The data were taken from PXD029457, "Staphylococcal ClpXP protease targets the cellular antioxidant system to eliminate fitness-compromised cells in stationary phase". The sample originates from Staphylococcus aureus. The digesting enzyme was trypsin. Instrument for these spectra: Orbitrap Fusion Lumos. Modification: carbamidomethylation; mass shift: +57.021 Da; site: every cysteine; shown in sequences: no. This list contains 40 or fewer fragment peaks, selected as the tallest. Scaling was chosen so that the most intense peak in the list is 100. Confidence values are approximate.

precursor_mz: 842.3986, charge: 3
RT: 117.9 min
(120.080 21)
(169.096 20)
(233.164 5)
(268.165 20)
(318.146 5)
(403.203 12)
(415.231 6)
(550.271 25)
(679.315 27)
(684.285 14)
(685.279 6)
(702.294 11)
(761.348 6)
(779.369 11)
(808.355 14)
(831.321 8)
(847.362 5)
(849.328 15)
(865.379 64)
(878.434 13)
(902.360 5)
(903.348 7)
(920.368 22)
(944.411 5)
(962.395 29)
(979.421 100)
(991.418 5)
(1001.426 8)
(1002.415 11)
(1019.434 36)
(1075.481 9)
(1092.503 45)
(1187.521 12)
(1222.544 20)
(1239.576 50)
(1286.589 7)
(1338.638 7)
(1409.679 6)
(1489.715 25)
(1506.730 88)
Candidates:
  EESENIM[Oxidation]AVPAVFLNGEEFGNGR: 90%
Modifications: oxidation on M7; Formula: C108H165N29O39S; Calculated mass: 2524.1540 Da; Precursor error: +7.9 ppm; Bond coverage: 14 of 22; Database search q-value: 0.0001; Source protein: Alkyl hydroperoxide reductase subunit F (ahpF, P66012); Protein positions: 159-181; Species: Staphylococcus aureus; Order not shown by the fragments: E1-I6, G20-R23
Annotated peaks: 403.20 [y4] | 550.27 [y5] | 679.32 [y6] | 808.36 [y7] | 865.38 [y8] | 979.42 [y9] | 1092.50 [y10] | 1239.58 [y11] | 1338.64 [y12] | 1409.68 [y13] | 1506.73 [y14] | 702.29 [b6] | 849.33 [b7] | 920.37 [b8] | 1019.43 [b9] | 1187.52 [b11] | 1286.59 [b12] | 847.36 [y8-H2O] | 962.40 [y9-NH3] | 1075.48 [y10-NH3] | 1222.54 [y11-NH3] | 1489.72 [y14-NH3] | 684.29 [b6-H2O] | 831.32 [b7-H2O] | 902.36 [b8-H2O] | 1001.43 [b9-H2O] | 1002.42 [b9-NH3] | 169.10 [int. PA] | 268.17 [int. AVP] | 318.15 [int. M[Oxidation]AV] | 415.23 [int. PAVF] | 120.08 [Imm-F]